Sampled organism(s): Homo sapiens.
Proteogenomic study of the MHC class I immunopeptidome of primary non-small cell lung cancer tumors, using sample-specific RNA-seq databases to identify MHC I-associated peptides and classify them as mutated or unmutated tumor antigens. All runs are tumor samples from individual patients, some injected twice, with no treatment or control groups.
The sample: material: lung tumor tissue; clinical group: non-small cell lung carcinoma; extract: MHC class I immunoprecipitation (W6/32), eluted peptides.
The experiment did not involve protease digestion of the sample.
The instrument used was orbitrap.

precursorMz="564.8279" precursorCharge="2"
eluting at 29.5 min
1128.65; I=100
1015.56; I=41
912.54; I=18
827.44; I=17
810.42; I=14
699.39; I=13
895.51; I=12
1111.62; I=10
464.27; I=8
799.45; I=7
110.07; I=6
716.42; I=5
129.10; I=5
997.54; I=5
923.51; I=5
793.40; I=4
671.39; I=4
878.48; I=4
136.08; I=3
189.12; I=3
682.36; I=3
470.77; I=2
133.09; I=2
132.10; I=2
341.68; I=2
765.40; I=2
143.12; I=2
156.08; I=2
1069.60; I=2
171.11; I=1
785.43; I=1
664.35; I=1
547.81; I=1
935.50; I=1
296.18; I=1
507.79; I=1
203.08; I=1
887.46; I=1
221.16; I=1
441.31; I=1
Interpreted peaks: 132.10 y1+ +L | 189.12 y2+ +G | 441.31 b3+ +RRK | 699.39 b5+ +EE | 827.44 b6+ +Q | 470.77 b7++ +I | 997.54 b8+ +G | 171.11 y2-H2O+ | 296.18 b2-NH3+ | 682.36 b5-NH3+ | 341.68 b5-NH3++ | 810.42 b6-NH3+ | 923.51 b7-NH3+ | 671.39 a5+ | 799.45 a6+ | 1128.65 precursor+
Rank 1: RRKEEQIGL
Confidence: 99%
PTMs: none
Monoisotopic mass: 1127.6411 Da
Mass error: +0.1 ppm
Explained intensity: 57%
Backbone bonds with an ion: 5 of 8
Order not fixed by the main ion series: R1-K3